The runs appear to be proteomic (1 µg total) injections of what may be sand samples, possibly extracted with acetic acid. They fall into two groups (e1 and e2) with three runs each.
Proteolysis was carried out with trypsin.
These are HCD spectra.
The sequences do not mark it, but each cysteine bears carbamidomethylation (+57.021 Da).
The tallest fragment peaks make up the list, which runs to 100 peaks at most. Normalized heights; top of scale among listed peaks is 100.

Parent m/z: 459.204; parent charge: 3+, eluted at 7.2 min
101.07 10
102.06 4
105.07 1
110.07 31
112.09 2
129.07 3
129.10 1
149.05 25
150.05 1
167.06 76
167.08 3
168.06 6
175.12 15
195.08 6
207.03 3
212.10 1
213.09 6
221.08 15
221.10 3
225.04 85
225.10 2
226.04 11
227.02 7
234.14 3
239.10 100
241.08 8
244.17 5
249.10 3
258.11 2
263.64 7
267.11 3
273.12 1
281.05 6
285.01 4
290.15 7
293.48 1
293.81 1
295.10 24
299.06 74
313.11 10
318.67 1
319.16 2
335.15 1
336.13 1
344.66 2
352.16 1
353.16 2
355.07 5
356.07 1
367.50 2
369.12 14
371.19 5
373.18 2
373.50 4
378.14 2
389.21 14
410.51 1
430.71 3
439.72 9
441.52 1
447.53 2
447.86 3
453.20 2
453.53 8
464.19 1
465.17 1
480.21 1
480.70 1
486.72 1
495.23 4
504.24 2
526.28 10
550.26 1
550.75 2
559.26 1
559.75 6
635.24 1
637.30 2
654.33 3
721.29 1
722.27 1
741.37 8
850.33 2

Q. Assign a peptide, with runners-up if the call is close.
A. (pyro)-QEQEHSQHVDR - 99%

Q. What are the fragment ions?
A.
101.07	imm. Q
102.06	imm. E
110.07	imm. H
112.09	imm. R-NH3
175.12	y1
213.09	a2
241.08	b2
263.64	y4^2+
273.12	y2-NH3
290.15	y2
318.67	y5-H2O^2+
319.16	y5-NH3^2+
335.15	int. HSQ-H2O
353.16	int. HSQ
371.19	y6^2+
389.21	y3
430.71	y7-H2O^2+
439.72	y7^2+
453.20	parent-H2O^3+
453.53	parent-NH3^3+
495.23	y8-H2O^2+
504.24	y8^2+
526.28	y4
559.26	y9-H2O^2+
559.75	y9-NH3^2+
635.24	b5
637.30	y5-NH3
654.33	y5
722.27	b6
741.37	y6
850.33	b7

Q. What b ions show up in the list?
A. b2, b5, b6 and b7.